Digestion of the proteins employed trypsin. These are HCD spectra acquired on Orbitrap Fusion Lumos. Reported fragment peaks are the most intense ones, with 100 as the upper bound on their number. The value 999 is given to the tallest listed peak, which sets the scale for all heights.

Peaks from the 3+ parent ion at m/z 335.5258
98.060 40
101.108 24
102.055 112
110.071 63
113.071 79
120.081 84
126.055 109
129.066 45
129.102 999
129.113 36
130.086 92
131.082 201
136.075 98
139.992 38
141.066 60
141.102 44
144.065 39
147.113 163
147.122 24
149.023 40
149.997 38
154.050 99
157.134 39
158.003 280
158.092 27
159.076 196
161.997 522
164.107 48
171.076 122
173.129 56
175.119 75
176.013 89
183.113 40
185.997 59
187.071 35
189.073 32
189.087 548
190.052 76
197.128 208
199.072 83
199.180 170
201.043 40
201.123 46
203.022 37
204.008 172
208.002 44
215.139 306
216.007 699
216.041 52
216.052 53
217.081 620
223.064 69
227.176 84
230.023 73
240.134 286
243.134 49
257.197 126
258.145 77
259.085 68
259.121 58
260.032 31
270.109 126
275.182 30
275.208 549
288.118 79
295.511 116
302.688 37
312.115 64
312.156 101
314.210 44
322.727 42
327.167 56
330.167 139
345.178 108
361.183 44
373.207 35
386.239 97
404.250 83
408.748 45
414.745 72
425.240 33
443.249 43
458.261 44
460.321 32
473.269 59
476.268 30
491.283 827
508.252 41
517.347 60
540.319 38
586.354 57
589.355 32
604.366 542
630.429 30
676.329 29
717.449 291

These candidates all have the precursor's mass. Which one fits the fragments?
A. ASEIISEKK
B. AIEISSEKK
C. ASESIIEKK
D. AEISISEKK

Option A.

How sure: 99%
Assigned peaks: 101.108 [immonium K] | 102.055 [immonium E] | 129.102 [y1-H2O+] | 130.086 [y1-NH3+] | 131.082 [a2+] | 141.066 [b2-H2O+] | 147.113 [y1+] | 159.076 [b2+] | 257.197 [y2-H2O+] | 270.109 [b3-H2O+] | 275.208 [y2+] | 288.118 [b3+] | 302.688 [y5++] | 312.156 [internal SEI-H2O] | 327.167 [internal SEK-H2O] | 330.167 [internal SEI] | 345.178 [internal SEK] | 386.239 [y3-H2O+] | 404.250 [y3+] | 414.745 [y7-H2O++] | 443.249 [internal SEII] | 458.261 [y8-H2O++] | 473.269 [y4-H2O+] | 491.283 [y4+] | 586.354 [y5-H2O+] | 604.366 [y5+] | 717.449 [y6+]